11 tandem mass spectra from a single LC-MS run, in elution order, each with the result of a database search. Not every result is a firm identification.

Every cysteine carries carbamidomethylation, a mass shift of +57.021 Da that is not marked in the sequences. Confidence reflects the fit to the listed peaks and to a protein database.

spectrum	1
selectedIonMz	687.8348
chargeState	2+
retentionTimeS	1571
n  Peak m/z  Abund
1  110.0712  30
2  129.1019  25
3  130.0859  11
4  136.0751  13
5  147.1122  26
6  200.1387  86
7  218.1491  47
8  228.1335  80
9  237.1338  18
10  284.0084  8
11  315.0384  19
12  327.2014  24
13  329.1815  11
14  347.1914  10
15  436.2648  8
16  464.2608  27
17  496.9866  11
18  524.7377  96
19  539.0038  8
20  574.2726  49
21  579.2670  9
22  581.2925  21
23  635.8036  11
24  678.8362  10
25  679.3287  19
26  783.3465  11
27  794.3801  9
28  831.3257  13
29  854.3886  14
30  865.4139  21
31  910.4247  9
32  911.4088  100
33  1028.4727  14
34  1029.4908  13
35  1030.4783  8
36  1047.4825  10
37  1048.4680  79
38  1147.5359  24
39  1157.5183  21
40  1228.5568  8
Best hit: NIVHGASN[Deamidated]AYEAK - 0.99
What each peak is:
911.4088 y9
524.7377 y10²⁺
200.1387 a2
228.1335 b2
1048.4680 y10
574.2726 y11²⁺
218.1491 y2
110.0712 H immonium
464.2608 b4
147.1122 y1
129.1019 y1-H2O
327.2014 b3
1147.5359 y11
1157.5183 b11
865.4139 b9
581.2925 y5
237.1338 int VH
1028.4727 b10
854.3886 y8
136.0751 Y immonium
130.0859 y1-NH3
783.3465 y7
329.1815 y3-H2O
347.1914 y3
678.8362 prec-H2O²⁺
794.3801 b8
579.2670 b11²⁺
436.2648 a4
1228.5568 b12

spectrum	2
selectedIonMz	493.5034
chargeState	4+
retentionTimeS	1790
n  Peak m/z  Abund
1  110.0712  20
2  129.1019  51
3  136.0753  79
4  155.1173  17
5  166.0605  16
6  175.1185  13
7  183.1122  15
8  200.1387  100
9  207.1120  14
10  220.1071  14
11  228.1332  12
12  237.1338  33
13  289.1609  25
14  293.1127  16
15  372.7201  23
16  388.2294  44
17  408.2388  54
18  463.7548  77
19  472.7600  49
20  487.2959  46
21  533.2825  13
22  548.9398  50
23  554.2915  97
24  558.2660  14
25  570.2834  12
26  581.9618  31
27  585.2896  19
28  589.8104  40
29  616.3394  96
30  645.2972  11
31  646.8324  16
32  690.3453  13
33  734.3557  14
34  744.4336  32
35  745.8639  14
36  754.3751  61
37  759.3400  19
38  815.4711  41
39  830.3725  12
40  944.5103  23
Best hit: NIVHGASNAYEAKEVVNR - 0.99
What each peak is:
200.1387 a2
554.2915 y9²⁺
616.3394 y5
136.0753 Y immonium
463.7548 y8-H2O²⁺
754.3751 y14²⁺
408.2388 y7²⁺
548.9398 y15³⁺
472.7600 y8²⁺
487.2959 y4
388.2294 y3
815.4711 y7
589.8104 y10²⁺
237.1338 int VH
744.4336 y6
581.9618 y16³⁺
289.1609 y2
372.7201 y6²⁺
944.5103 y8
110.0712 H immonium
646.8324 y11²⁺
293.1127 int YE
745.8639 y14-NH3²⁺
690.3453 y12²⁺
175.1185 y1
228.1332 b2

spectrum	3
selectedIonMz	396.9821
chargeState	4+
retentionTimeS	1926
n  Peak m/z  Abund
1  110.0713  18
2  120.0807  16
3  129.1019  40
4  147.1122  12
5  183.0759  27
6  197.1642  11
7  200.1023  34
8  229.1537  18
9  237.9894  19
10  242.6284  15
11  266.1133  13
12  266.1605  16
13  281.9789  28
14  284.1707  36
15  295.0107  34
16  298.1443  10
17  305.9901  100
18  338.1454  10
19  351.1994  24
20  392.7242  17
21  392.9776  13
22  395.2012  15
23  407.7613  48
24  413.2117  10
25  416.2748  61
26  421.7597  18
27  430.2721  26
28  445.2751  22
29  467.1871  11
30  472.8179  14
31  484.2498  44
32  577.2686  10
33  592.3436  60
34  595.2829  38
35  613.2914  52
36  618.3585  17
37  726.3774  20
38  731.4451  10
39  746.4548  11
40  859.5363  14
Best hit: KITKAGFIIEAEHK - 0.99
What each peak is:
613.2914 y5
484.2498 y4
129.1019 y1-H2O
595.2829 y5-H2O
284.1707 y2
430.2721 b8²⁺
726.3774 y6
421.7597 b8-NH3²⁺
110.0713 H immonium
392.7242 prec-NH3⁴⁺
266.1605 y2-H2O
120.0807 F immonium
242.6284 y4²⁺
395.2012 y3-H2O
859.5363 b8
392.9776 prec-NH3⁴⁺+i
147.1122 y1
467.1871 int EAEH
746.4548 b7
338.1454 int AEH
298.1443 y5-H2O²⁺
413.2117 y3

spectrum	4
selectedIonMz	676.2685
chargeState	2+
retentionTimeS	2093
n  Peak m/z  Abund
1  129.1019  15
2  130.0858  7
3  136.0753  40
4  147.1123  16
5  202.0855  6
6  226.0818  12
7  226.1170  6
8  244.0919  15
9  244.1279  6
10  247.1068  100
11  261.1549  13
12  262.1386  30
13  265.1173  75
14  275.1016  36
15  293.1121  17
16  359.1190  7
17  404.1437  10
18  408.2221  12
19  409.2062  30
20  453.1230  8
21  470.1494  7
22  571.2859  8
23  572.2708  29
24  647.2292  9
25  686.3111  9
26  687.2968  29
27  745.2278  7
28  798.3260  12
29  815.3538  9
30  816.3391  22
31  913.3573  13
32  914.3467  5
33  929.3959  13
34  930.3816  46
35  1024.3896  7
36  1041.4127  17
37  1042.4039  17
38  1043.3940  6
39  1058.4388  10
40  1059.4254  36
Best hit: EYENEDYFN[Deamidated]K - 0.99
What each peak is:
265.1173 a2
930.3816 y7
136.0753 Y immonium
275.1016 b2-H2O
1059.4254 y8
262.1386 y2
409.2062 y3
572.2708 y4
687.2968 y5
816.3391 y6
1042.4039 y8-NH3
293.1121 b2
1041.4127 y8-H2O
147.1123 y1
244.0919 int EN
129.1019 y1-H2O
913.3573 y7-NH3
226.0818 int EN-H2O
798.3260 y6-H2O
404.1437 b3-H2O
647.2292 b5-H2O
359.1190 int NED
130.0858 y1-NH3
244.1279 y2-H2O

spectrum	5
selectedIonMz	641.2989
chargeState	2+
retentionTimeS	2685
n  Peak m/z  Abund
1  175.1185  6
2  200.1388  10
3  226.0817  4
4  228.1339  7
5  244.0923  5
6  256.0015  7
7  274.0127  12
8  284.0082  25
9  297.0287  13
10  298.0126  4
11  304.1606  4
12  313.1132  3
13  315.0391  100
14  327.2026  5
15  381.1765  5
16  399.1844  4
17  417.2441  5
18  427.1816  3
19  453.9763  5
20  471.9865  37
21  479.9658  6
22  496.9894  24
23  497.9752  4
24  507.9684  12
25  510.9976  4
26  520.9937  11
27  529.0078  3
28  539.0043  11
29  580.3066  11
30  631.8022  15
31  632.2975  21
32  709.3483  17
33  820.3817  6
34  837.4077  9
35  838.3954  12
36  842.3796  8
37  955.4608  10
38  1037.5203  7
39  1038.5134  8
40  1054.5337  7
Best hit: QDSLQ[Deamidated]EYLER - 0.95
What each peak is:
632.2975 prec-H2O²⁺
709.3483 y5
838.3954 y6
580.3066 y4
1038.5134 y8
175.1185 y1
820.3817 y6-H2O
417.2441 y3
244.0923 b2
304.1606 y2
226.0817 b2-H2O
427.1816 b4-NH3
313.1132 b3-H2O

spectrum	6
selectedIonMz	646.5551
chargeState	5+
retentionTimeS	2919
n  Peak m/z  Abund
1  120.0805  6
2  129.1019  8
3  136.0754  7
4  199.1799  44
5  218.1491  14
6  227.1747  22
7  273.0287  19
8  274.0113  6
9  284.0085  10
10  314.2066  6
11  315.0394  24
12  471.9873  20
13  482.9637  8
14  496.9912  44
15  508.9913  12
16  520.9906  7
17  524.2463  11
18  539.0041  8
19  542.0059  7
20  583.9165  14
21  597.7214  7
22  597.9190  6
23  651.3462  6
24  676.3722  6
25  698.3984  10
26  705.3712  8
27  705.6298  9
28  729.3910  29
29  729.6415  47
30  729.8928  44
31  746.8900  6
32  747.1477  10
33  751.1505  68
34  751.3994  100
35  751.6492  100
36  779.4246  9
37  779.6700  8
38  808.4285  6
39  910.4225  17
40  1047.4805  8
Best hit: LLSPDSIRAQFGISKLKNIVHGASNAYEAK picked at isotope +1 - 0.60
What each peak is:
199.1799 a2
227.1747 b2
910.4225 y9
218.1491 y2
524.2463 y10²⁺
1047.4805 y10
129.1019 y1-H2O
136.0754 Y immonium
120.0805 F immonium
314.2066 b3

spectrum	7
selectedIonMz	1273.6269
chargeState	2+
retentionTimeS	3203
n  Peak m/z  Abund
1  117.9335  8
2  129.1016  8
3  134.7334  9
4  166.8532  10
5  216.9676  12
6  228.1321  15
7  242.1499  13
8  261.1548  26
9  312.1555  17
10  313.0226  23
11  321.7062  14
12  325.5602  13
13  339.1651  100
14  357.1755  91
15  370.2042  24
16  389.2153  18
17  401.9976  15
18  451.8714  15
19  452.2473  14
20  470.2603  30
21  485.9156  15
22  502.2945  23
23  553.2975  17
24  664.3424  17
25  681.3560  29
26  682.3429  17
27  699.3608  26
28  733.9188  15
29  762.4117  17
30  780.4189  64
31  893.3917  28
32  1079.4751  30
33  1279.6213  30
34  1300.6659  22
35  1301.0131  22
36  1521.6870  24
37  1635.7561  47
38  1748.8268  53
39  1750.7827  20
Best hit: EVQLQTVINNQSLWDEM[Oxidation]LQNK - 0.99
What each peak is:
339.1651 b3-H2O
357.1755 b3
780.4189 b7-H2O
1748.8268 y14
1635.7561 y13
470.2603 b4
1279.6213 y10
1079.4751 y8
681.3560 b6-H2O
893.3917 y7
261.1548 y2
699.3608 b6
1521.6870 y12
370.2042 int QLQ
502.2945 y4
389.2153 y3
682.3429 b6-NH3
228.1321 int VQ
452.2473 b4-H2O
242.1499 int QL
129.1016 y1-H2O

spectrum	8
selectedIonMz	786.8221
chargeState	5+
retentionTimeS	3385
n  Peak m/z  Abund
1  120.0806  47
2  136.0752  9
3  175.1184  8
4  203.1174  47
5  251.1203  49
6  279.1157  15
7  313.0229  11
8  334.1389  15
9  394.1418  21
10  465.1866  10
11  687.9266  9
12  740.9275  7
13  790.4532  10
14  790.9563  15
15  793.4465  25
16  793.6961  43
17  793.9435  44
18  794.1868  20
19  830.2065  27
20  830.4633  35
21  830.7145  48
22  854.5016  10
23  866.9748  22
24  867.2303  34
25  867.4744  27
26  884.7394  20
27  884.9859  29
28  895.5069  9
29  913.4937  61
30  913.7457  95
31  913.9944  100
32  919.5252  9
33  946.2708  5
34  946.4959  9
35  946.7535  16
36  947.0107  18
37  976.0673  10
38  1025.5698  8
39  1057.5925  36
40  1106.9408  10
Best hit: FMDAFFPDFKKMKSMKLEKTLALLRPNLFHER picked at isotope +1 - 0.60
What each peak is:
251.1203 a2
120.0806 F immonium
1057.5925 y26³⁺
394.1418 b3
790.9563 y13²⁺+i
279.1157 b2
854.5016 y14²⁺
790.4532 y13²⁺
175.1184 y1

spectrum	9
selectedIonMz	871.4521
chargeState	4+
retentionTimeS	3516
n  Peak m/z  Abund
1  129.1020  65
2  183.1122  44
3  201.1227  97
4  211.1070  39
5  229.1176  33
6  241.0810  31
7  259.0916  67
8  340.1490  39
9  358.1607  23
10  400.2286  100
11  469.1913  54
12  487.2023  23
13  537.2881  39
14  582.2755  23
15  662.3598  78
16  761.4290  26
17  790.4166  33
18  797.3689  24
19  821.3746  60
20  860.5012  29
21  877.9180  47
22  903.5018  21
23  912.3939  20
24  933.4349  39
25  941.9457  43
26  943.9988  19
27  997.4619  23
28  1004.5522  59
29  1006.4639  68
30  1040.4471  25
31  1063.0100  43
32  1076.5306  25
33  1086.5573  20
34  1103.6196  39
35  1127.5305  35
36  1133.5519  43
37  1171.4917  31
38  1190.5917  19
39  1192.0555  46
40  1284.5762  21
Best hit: LKNELNEDEILHFAVAEADNIVTLQPFRDK picked at isotope +1 - 0.90
What each peak is:
400.2286 y3-H2O
662.3598 y5
129.1020 y1-H2O
1004.5522 y8
1133.5519 b20²⁺
1103.6196 y9
340.1490 int DEI-H2O
790.4166 y6
1076.5306 b19²⁺
487.2023 int EDEI
358.1607 int DEI
903.5018 y7
943.9988 y17²⁺

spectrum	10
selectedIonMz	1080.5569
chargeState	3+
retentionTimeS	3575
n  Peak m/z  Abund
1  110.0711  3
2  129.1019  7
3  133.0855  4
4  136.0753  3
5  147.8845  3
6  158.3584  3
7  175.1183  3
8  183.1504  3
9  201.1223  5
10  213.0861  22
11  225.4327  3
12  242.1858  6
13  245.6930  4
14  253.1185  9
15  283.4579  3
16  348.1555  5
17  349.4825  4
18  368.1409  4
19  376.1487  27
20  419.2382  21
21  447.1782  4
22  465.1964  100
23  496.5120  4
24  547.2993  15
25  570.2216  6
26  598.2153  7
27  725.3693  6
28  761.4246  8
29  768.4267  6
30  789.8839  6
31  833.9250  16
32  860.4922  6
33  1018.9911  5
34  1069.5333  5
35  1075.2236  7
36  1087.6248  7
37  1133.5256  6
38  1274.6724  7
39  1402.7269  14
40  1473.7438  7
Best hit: LKNELNEDEILHFAVAEADNIVTLQPFR picked at isotope +1 - 0.45; else LKN[Deamidated]ELNEDEILHFAVAEADNIVTLQPFR - 0.25; else LKNELN[Deamidated]EDEILHFAVAEADNIVTLQPFR - 0.20
What each peak is for the leading candidate:
419.2382 y3
833.9250 b14²⁺
547.2993 y4
1402.7269 y12
761.4246 y6
1473.7438 y13
1087.6248 y9
242.1858 b2
789.8839 b13-NH3²⁺
860.4922 y7
175.1183 y1
110.0711 H immonium

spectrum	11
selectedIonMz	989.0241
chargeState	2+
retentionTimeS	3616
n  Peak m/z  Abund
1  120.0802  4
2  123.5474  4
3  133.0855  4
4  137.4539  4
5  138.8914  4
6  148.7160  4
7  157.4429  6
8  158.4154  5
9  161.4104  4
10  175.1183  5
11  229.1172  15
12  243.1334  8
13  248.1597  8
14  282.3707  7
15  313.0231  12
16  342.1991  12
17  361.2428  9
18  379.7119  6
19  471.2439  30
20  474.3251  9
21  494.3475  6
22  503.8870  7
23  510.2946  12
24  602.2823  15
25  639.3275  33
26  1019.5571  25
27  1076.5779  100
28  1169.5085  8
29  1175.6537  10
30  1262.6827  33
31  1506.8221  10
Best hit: DLLEMLSVGPSMVMILTK - 0.99
What each peak is:
1076.5779 y10
1262.6827 y12
471.2439 b4
1019.5571 y9
229.1172 b2
602.2823 b5
342.1991 b3
1506.8221 y14
1175.6537 y11
361.2428 y3
474.3251 y4
248.1597 y2
243.1334 int LE

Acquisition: Species of origin: Homo sapiens. Proteolysis was carried out with trypsin. The fragmentation method was HCD.